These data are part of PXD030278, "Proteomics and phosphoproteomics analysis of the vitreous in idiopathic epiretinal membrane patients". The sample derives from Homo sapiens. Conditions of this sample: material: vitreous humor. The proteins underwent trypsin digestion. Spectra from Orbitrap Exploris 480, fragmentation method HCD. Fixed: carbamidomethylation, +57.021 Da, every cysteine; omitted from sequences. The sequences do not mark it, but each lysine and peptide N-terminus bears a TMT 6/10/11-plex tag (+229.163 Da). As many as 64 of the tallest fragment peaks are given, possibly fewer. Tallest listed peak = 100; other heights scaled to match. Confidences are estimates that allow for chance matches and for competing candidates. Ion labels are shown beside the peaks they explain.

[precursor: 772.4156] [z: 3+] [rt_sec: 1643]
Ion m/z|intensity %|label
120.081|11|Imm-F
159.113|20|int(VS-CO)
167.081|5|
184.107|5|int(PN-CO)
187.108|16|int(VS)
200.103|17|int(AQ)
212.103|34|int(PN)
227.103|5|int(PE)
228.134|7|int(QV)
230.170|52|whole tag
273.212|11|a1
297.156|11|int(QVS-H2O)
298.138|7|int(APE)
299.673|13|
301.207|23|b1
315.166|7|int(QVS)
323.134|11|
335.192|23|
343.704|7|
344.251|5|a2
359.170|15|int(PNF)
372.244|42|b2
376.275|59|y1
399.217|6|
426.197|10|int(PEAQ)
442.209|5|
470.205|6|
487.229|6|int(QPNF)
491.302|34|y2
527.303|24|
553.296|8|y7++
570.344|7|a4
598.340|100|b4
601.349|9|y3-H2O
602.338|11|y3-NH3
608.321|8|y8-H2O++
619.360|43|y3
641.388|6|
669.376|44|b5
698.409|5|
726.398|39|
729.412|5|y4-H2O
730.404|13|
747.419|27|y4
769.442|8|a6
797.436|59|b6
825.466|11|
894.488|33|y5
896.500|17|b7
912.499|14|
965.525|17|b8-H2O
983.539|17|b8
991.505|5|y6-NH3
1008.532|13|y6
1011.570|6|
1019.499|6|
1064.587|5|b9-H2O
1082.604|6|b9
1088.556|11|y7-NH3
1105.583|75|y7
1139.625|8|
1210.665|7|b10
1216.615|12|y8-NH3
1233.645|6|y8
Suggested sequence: AAPEAQVSVQPNFQQDK
ID confidence: confident
Modified residues: only the fixed ones
Chemical formula: C96[13C]8H165N25[15N]2O32
Precursor error: -3.2 ppm
From protein: Prostaglandin-H2 D-isomerase (PTGDS, P41222)
Position in protein: 22-38
Termini: one end was not made by the enzyme
Residues whose order the peaks leave open: P3-E4